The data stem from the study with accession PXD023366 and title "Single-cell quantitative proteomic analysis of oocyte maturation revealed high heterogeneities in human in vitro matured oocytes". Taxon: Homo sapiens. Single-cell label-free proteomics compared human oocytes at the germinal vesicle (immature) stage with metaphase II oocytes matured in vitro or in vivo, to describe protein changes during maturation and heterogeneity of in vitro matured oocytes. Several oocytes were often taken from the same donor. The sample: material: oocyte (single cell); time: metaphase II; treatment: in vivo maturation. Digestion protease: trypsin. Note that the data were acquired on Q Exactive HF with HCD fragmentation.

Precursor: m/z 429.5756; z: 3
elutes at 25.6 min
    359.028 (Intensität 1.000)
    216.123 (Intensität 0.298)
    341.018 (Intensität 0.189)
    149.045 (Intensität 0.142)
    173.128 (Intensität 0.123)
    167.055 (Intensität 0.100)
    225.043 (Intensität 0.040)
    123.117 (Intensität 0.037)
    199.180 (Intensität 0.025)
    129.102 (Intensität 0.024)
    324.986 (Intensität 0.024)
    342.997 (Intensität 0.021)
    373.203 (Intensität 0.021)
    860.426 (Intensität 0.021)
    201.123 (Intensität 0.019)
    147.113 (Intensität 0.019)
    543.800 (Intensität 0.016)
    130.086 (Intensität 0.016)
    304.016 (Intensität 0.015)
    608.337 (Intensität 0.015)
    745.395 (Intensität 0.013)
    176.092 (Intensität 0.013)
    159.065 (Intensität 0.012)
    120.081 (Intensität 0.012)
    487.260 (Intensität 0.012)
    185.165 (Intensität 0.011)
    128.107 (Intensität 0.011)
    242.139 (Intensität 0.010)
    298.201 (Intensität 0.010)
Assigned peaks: a2 173.128, y1-H2O 129.102, y7^2 373.203, y8 860.426, b2 201.123, y1 147.113, y10^2 543.800, y1-NH3 130.086, y6 608.337, y7 745.395, immonium F 120.081, y9^2 487.260
Sequence: TVIIDHGSGFLK - probable
Modified residues: none; Protein match: Actin-like protein 8 (ACTL8, Q9H568); Organism: Homo sapiens; Residues whose order the peaks leave open: T1-V2, G7-L11